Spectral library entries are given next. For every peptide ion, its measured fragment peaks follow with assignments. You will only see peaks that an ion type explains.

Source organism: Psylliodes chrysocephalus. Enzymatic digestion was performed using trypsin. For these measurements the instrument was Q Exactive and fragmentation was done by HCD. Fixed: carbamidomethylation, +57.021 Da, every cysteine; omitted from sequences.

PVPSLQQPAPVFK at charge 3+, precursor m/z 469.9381
101.0713	592	Q immonium
120.0810	385	F immonium
129.1023	208	y1-H2O
130.0864	88	y1-NH3
147.1127	180	y1
169.1334	783	a2
197.1284	566	b2
276.1699	72	b3-H2O
280.1656	291	PSL-H2O internal
294.1815	476	b3
298.1769	164	PSL internal
329.7004	188	y6²⁺
344.1959	134	PVF internal
363.2009	126	b4-H2O
365.2185	157	PAPV internal
381.2135	388	b4
426.2347	256	PSLQ internal
466.3009	86	a5
476.2913	173	b5-H2O
490.3025	808	y4
494.2968	330	b5
512.2875	90	PAPVF internal
554.2917	86	PSLQQ internal
561.3407	131	y5
622.3588	160	b6
658.3928	999	y6
769.4310	210	y7-NH3
Estimated probability: 99%

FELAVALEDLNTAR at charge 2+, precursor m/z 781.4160
120.0810	613	F immonium
175.1191	140	y1
185.1285	144	LA internal
228.1334	64	LN internal
242.1494	68	AVA internal
243.1341	88	EL internal
249.1231	354	a2
277.1180	905	b2
284.1968	96	LAV internal
314.1697	87	ELA internal
390.2020	436	b3
433.2473	74	a4
461.2406	397	b4
560.3101	85	b5
574.3314	235	y5
689.3586	237	y6
818.3981	391	y7
931.4837	467	y8
1002.5212	999	y9
1101.5884	464	b10
1172.6265	317	y11
1285.7111	135	y12
Estimated probability: 99%

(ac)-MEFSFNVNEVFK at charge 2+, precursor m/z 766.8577
120.0810	635	F immonium
129.1023	114	y1-H2O
130.0864	97	y1-NH3
146.0634	341	a1
147.1128	207	y1
174.0583	893	b1
207.1125	137	FS-CO internal
214.1185	55	NV internal
235.1078	150	FS internal
244.0925	85	NE internal
249.1234	187	EF-CO internal
259.1083	90	EF-H2O internal
262.1184	81	FN internal
276.1706	45	y2-H2O
277.1194	72	EF internal
294.1809	387	y2
303.1006	999	b2
343.1608	188	VNE internal
346.1393	239	EFS-H2O internal
349.1496	76	SFN internal
361.1859	36	FNV internal
364.1531	71	EFS internal
393.2497	171	y3
422.1751	82	a3
448.2163	36	SFNV internal
450.1686	191	b3
457.2041	108	NVNE internal
490.2280	39	NEVF internal
498.7612	20	y8²⁺
504.2809	41	y4-H2O
519.1905	205	b4-H2O
522.2924	118	y4
537.1997	83	b4
619.3095	37	y5-NH3
636.3349	393	y5
666.2606	45	b5-H2O
735.4030	219	y6
832.4197	73	y7-NH3
849.4464	463	y7
897.3787	35	b7
979.4862	40	y8-NH3
996.5135	410	y8
1066.5101	69	y9-NH3
1083.5469	554	y9
1230.6130	203	y10
1359.6503	36	y11
Estimated probability: 99%

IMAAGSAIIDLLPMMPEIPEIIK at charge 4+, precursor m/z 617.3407
199.1076	89	PE-CO internal
201.1047	260	PM-CO internal
201.1237	108	ID-CO internal
217.1371	222	a2
227.1028	275	PE internal
229.0977	490	PM internal
229.1190	150	ID internal
245.1320	138	b2
260.1957	67	y2
300.1902	77	y5²⁺
316.1671	74	b3
331.1420	30	MAAG internal
340.1868	311	PEI internal
342.2027	191	IID internal
360.1396	187	PMM internal
373.2805	59	y3
387.2051	41	b4
469.7816	610	y8²⁺
513.2444	70	b6-H2O
531.2565	61	b6
535.2991	109	y9²⁺
566.2766	39	PEIPE internal
574.2982	79	a7
584.2803	151	b7-H2O
599.3763	624	y5
602.2956	269	b7
649.3489	195	y11²⁺
697.3638	70	b8-H2O
699.3230	28	PMMPEI internal
705.8883	71	y12²⁺
712.4614	159	y6
715.3777	177	b8
841.4974	90	y7
938.5548	999	y8
943.4905	251	b10
1056.5704	124	b11
1069.5934	165	y9
1169.6476	68	b12
1200.6141	29	y10
1297.6984	180	y11
Estimated probability: 99%

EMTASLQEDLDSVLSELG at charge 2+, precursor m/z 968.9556
183.1127	356	SL-H2O internal
189.0869	162	SE-CO internal
189.1232	915	y2
199.0719	282	SE-H2O internal
201.1230	264	SL internal
215.1387	160	EL-CO internal
217.0820	999	SE internal
225.1234	403	EL-H2O internal
229.1182	142	DL internal
233.0964	224	a2
243.1336	154	EL internal
258.1099	170	QE internal
261.0904	278	b2
300.1549	252	y3-H2O
312.1550	644	LSE-H2O internal
318.1662	170	y3
330.1656	778	LSE internal
344.1262	406	b3-H2O
362.1380	239	b3
405.1984	229	y4
415.1639	546	b4-H2O
433.1758	170	b4
518.2813	143	y5
520.2074	228	b5
615.2778	392	b6-H2O
633.2900	372	b6
743.3365	237	b7-H2O
761.3495	376	b7
890.3869	185	b8
1005.4196	331	b9
1118.5038	211	b10
1233.5260	354	b11
1302.5508	964	b12-H2O
1320.5642	423	b12
1401.6155	330	b13-H2O
1402.6011	202	b13-NH3
Estimated probability: 99%